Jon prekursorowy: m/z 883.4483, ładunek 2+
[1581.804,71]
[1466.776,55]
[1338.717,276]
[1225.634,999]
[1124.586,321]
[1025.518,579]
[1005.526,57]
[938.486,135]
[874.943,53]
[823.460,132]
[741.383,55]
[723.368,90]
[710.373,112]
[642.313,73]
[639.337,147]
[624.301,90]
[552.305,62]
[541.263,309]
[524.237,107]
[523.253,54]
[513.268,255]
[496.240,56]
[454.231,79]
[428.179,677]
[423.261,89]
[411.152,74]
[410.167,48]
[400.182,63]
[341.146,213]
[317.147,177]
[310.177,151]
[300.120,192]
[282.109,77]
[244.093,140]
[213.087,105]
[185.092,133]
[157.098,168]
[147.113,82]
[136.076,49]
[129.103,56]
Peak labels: 147.113 y1+ +K, 310.177 y2+ +Y, 423.261 y3+ +L, 552.305 y4+ +E, 639.337 y5+ +S, 710.373 y6+ +A, 823.460 y7+ +L, 938.486 y8+ +D, 1025.518 y9+ +S, 513.268 y9++, 1124.586 y10+ +V, 1225.634 y11+ +T, 1338.717 y12+ +I, 1466.776 y13+ +Q, 1581.804 y14+ +D, 185.092 b2+ +SP, 300.120 b3+ +D, 428.179 b4+ +Q, 541.263 b5+ +I, 642.313 b6+ +T, 741.383 b7+ +V, 129.103 y1-H2O+, 282.109 b3-H2O+, 410.167 b4-H2O+, 411.152 b4-NH3+, 523.253 b5-H2O+, 524.237 b5-NH3+, 624.301 b6-H2O+, 723.368 b7-H2O+, 157.098 a2+, 400.182 a4+, 874.943 precursor-NH3++, 213.087 internal-PD, 244.093 internal-DQ, 341.146 internal-PDQ, 454.231 internal-PDQI, 136.076 imm Y
Sequences that fit:
1. SPDQITVSDLASELYK (very strong)
Chemical formula: C77H124N18O29 | Precursor mass error: +2.2 ppm | Protein: Sterol 26-hydroxylase, mitochondrial (cyp27a2, A0AC58JTG1) | Organism: Danio rerio | Neutral mass: 1764.882 Da | Order not fixed by the main ion series: S1-P2

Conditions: Source species: Danio rerio. Sample conditions: material: gastrointestinal tract. Digestion of the proteins employed trypsin. Data were collected with HCD fragmentation on Q Exactive HF.